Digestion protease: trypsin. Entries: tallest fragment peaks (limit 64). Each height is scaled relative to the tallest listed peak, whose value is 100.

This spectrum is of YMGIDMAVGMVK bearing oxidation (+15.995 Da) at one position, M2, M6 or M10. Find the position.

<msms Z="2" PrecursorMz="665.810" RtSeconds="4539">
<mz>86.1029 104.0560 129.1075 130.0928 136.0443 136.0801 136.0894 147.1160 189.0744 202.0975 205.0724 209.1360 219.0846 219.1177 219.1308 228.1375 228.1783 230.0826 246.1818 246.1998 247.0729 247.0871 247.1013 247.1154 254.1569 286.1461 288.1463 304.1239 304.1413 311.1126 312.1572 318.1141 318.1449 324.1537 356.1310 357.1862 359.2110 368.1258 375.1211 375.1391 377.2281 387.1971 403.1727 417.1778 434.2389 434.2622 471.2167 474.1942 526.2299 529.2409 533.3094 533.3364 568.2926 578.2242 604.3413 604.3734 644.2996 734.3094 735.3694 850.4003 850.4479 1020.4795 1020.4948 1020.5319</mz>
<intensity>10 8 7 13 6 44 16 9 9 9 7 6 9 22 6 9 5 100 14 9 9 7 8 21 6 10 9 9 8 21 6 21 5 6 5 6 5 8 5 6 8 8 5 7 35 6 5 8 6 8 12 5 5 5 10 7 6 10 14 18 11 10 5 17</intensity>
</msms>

YM[+15.9949]GIDMAVGMVK, modified at M2. b2 at 311.1126, y8 at 850.4003 and y10 at 1020.5319: consistent with M2, not with M6. Supporting ion data: b2 at 311.1126, y4 at 434.2389 and y8 at 850.4003. Fit: M2, not M10.

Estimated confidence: 99%
Peak labels: 147.1160 (y1) | 246.1818 (y2) | 377.2281 (y3) | 434.2389 (y4) | 533.3094 (y5) | 604.3413 (y6) | 735.3694 (y7) | 850.4003 (y8) | 1020.5319 (y10) | 311.1126 (b2) | 368.1258 (b3) | 359.2110 (y3-H2O) | 304.1239 (b3-CH4SO) | 578.2242 (b5-H2O) | 734.3094 (b7-CH4SO) | 136.0801 (a1) | 228.1375 (internal-AVG) | 318.1141 (internal-DMA) | 318.1449 (internal-M[+15.9949]GI) | 417.1778 (internal-GIDM)